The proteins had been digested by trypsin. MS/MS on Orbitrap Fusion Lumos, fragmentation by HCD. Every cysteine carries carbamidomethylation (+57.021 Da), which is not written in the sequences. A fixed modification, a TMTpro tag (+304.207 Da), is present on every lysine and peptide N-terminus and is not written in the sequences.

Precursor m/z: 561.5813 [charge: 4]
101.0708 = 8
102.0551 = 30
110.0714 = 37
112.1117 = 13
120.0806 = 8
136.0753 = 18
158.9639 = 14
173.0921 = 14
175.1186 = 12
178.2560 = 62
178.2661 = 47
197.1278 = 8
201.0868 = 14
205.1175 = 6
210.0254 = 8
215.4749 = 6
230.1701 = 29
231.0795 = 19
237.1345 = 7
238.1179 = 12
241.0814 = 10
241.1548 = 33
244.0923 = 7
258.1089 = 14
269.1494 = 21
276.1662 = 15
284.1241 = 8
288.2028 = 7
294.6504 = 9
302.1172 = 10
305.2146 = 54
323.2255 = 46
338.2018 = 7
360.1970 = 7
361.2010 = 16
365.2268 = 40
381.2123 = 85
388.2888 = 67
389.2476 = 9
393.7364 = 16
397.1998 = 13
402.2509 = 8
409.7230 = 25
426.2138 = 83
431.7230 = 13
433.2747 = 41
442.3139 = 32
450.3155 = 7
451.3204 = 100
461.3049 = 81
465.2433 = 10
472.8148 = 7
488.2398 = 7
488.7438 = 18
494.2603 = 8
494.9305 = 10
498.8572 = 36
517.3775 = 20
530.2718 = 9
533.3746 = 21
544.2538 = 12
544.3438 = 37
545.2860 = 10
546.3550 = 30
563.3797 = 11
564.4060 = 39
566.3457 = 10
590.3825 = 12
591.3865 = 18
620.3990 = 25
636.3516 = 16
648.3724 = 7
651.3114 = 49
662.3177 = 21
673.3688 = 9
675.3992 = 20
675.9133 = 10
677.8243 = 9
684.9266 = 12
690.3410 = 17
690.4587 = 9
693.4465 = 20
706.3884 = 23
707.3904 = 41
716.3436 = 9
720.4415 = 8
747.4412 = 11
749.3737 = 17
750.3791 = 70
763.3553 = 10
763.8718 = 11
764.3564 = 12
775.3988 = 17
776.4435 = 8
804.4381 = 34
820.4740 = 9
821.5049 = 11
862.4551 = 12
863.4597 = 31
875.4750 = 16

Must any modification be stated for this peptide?
None.

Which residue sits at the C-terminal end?
Lysine, i.e. K.

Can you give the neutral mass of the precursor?
2242.296 Da, where the mass equals 4 times (m/z − 1.00728).

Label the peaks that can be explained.
* 451.3204 = y1 +K
* 442.3139 = y2 2+ +K
* 498.8572 = y3 2+ +L
* 563.3797 = y4 2+ +E
* 620.3990 = y5 2+ +N
* 684.9266 = y6 2+ +E
* 720.4415 = y7 2+ +A
* 433.2747 = b1 +Q
* 546.3550 = b2 +L
* 675.3992 = b3 +E
* 804.4381 = b4 +E
* 875.4750 = b5 +A
* 675.9133 = y6-H2O 2+
* 776.4435 = y8-NH3 2+
* 101.0708 = Q immonium
* 102.0551 = E immonium
* 305.2146 = whole tag

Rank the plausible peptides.
QLEEAENELKK
Confidence: 99%
Probable second peptide in the scan: GCEVIQEIK (3+), giving y2 564.4060, b3 651.3114, y3 693.4465, b4 750.3791, y4 821.5049, b5 863.4597